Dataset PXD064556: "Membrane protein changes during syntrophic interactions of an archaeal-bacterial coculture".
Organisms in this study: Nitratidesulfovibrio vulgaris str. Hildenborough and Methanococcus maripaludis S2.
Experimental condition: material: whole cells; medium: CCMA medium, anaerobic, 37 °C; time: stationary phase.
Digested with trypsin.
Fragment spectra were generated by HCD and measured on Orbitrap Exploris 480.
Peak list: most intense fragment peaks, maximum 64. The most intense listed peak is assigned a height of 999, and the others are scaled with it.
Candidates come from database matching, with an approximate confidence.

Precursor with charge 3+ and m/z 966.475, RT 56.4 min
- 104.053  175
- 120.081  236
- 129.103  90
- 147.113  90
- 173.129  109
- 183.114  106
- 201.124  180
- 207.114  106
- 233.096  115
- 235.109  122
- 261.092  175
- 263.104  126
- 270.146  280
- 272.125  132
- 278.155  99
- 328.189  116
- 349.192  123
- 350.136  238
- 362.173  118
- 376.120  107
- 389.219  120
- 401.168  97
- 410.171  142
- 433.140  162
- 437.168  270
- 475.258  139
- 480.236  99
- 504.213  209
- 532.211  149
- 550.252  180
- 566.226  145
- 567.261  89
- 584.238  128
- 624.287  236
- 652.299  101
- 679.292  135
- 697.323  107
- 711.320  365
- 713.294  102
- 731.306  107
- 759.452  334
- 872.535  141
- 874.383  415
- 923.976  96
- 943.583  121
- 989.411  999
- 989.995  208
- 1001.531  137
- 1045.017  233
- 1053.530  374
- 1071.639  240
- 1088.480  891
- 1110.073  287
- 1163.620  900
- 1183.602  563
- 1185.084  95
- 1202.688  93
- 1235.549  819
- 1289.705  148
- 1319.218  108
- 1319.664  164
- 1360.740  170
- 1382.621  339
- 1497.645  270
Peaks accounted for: 147.113 y_1 +K | 759.452 y_8 | 872.535 y_9 +I | 943.583 y_10 +A | 1071.639 y_12 +GA | 1202.688 y_13 +M | 1289.705 y_14 +S | 1360.740 y_15 +A | 923.976 y_19(2+) | 1053.530 y_21(2+) +QM | 1110.073 y_22(2+) +I | 1183.602 y_23(2+) +F | 261.092 b_2 +ME | 376.120 b_3 +D | 433.140 b_4 +G | 532.211 b_5 +V | 679.292 b_6 +F | 129.103 y_1-18 | 1045.017 y_21-17(2+) | 233.096 a_2 | 504.213 a_5 | 272.125 int. DGV | 389.219 int. FIQ | 401.168 int. EDGV | 104.053 immonium M | 120.081 immonium F
Peptide: MEDGVFIQMEDEIASMGAAIGASLAGRK (high, 99%)
Modified residues: none
Molecular formula: C122H201N33O42S3
Monoisotopic mass: 2896.3769 Da
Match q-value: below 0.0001
From protein: Pyruvate ferredoxin oxidoreductase, alpha subunit, putative (DVU_1945, Q72AP7)
Organism: Nitratidesulfovibrio vulgaris
Neutral mass: 2896.403 Da
Likely also present: ISSFDFFVDYSGSMAMK/2 at m/z 966.44, with 201.124 b_2 | 278.155 y_2 | 349.192 y_3 | 480.236 y_4 | 550.252 b_5 | 624.287 y_6 | 697.323 b_6 | 711.320 y_7 | 874.383 y_8 | 989.411 y_9 | 1088.480 y_10 | 1235.549 y_11 | 1382.621 y_12 | 1497.645 y_13